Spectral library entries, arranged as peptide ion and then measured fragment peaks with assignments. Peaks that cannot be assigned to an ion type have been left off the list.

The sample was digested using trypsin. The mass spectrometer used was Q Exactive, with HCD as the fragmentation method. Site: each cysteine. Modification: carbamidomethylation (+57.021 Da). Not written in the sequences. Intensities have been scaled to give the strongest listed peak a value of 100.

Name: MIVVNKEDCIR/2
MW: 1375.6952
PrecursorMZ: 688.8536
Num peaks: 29
104.053 11 M immonium
158.092 4 y1-NH3
171.149 12 int VV-CO
175.119 25 y1
185.164 3 int IV-CO
199.144 7 int VV
213.160 6 int IV
217.137 100 a2
243.145 5 int NK
245.131 81 b2
313.187 3 int VVN
344.200 33 b3
410.702 5 y6^2
443.268 4 b4
448.233 15 y3
467.724 13 y7^2
517.258 10 y8^2
563.260 11 y4
566.792 23 y9^2
623.333 4 y10^2
680.342 5 precursor-NH3^2
692.302 20 y5
820.396 19 y6
917.414 8 y7-NH3
934.440 43 y7
1016.480 5 y8-NH3
1033.508 36 y8
1115.553 4 y9-NH3
1132.577 26 y9
Estimated probability: 99%

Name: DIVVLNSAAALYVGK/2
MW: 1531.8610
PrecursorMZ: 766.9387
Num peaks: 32
129.102 23 y1-H2O
130.086 10 y1-NH3
136.076 19 Y immonium
147.113 16 y1
171.149 15 int VV-CO
185.128 4 int AL
185.165 9 int IV-CO
186.123 5 y2-H2O
187.107 3 y2-NH3
199.144 12 int VV
201.123 79 a2
202.082 4 int NS
204.134 26 y2
213.159 8 int IV
228.134 4 int LN
229.118 100 b2
303.202 14 y3
327.202 5 int VLN
328.186 86 b3
414.234 4 int VLNS
427.254 23 b4
466.266 20 y4
579.350 9 y5
650.387 7 y6
721.424 8 y7
792.460 7 y8
879.498 9 y9
976.509 4 y10-NH3
993.536 20 y10
1089.600 3 y11-NH3
1106.620 15 y11
1205.689 8 y12
Estimated probability: 99%

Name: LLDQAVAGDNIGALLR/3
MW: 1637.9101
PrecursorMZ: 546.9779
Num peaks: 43
129.066 3 int AG
143.118 3 int AV-CO
157.133 5 int AL-CO
158.092 3 y1-NH3
171.112 3 int AV
173.056 2 int GD
175.119 17 y1
185.128 4 int AL
199.180 15 a2
200.103 2 int QA
227.175 9 b2
229.119 2 int LD
230.077 3 int DN
242.150 8 int AVA
244.092 14 int DQ
271.176 6 y2-NH3
287.098 3 int GDN
288.202 6 y2
299.171 3 int QAV
315.129 13 int DQA
342.202 4 b3
357.177 3 int LDQ
358.135 4 int AGDN
384.260 2 y3-NH3
401.286 9 y3
414.197 5 int DQAV
428.213 6 int LDQA
470.261 3 b4
472.324 11 y4
512.317 2 y5-NH3
523.288 2 b5-H2O
529.345 100 y5
541.298 10 b5
640.366 7 b6
642.429 7 y6
711.403 2 b7
756.471 4 y7
883.448 2 b9
911.494 4 y9-NH3
928.521 4 y9
982.534 5 y10-NH3
997.492 2 b10
999.561 5 y10
Estimated probability: 99%

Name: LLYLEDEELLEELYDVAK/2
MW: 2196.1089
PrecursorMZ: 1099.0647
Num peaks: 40
199.180 67 a2
215.139 14 int LE-CO
218.150 28 y2
227.175 100 b2
243.134 34 int LE
245.076 10 int ED
249.159 57 int LY-CO
259.092 14 int EE
277.154 46 int LY
279.097 8 int YD
317.218 21 y3
354.166 9 int EEL-H2O
356.109 7 int EDE-H2O
356.217 17 int ELL
358.161 15 int LED
372.175 23 int EEL
374.119 14 int EDE
390.238 71 b3
392.181 10 int LYD
406.197 21 int YLE
432.245 27 y4
485.260 16 int EELL
487.202 17 int LEDE
519.281 10 int LYLE
521.224 14 int YLED
595.307 32 y5
708.392 25 y6
837.432 18 y7
876.430 8 b7
966.478 36 y8
1005.469 11 b8
1079.561 35 y9
1192.645 21 y10
1321.692 13 y11
1322.698 15 y11 M+1
1450.730 10 y12
1451.729 14 y12 M+1
1565.755 18 y13
1566.759 32 y13 M+1
1694.797 15 y14
Estimated probability: 99%

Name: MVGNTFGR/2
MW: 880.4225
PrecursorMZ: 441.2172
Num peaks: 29
72.081 42 V immonium
74.061 4 T immonium
87.056 1 N immonium
104.053 56 M immonium
112.087 2 R-NH3 immonium
120.081 5 F immonium
129.102 11 int VG-CO
157.097 2 int VG
158.093 3 y1-NH3
172.072 2 int GN
175.119 8 y1
203.121 100 a2
215.114 2 y2-NH3
216.098 1 int NT
231.116 12 b2
232.140 2 y2
255.108 2 int GNT-H2O
273.119 4 int GNT
288.137 1 b3
362.181 3 y3-NH3
379.208 5 y3
402.176 1 b4
480.256 5 y4
577.271 2 y5-NH3
594.298 4 y5
633.311 2 y6-H2O
634.292 6 y6-NH3
651.320 57 y6
750.387 11 y7
Estimated probability: 99%

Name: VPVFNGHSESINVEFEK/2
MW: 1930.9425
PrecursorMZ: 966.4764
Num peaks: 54
147.113 43 y1
169.133 58 a2
186.123 10 int NV-CO
197.128 100 b2
214.118 12 int NV
249.123 18 int EF-CO
258.144 41 y2-H2O
276.155 41 y2
277.118 18 int EF
278.186 16 b3-H2O
296.196 32 b3
343.161 12 int NVE
344.196 31 int PVF
415.269 14 a4
423.223 88 y3
443.265 18 b4
458.239 15 int PVFN
534.255 22 y4-H2O
552.266 58 y4
557.307 13 b5
641.314 54 b12^2
651.335 17 y5
652.320 18 int PVFNGH
690.848 16 b13^2
723.393 22 a7
745.349 11 y13^2
751.387 21 b7
755.369 12 b14^2
755.870 12 b14^2 M+1
765.376 40 y6
810.367 10 y14-NH3^2
818.883 33 y14^2
838.419 11 b8
878.463 11 y7
908.435 20 y16-NH3^2
916.944 53 y16^2
957.472 15 precursor-H2O^2
957.970 31 precursor-NH3^2
1036.484 10 b10-H2O
1054.493 13 b10
1094.536 20 y9
1149.568 14 b11-H2O
1167.577 14 b11
1181.568 55 y10
1264.603 9 b12-NH3
1281.623 32 b12
1318.627 24 y11
1375.648 33 y12
1380.691 19 b13
1489.692 26 y13
1509.732 24 b14
1636.758 21 y14
1637.762 23 y14 M+1
1735.829 17 y15
Estimated probability: 99%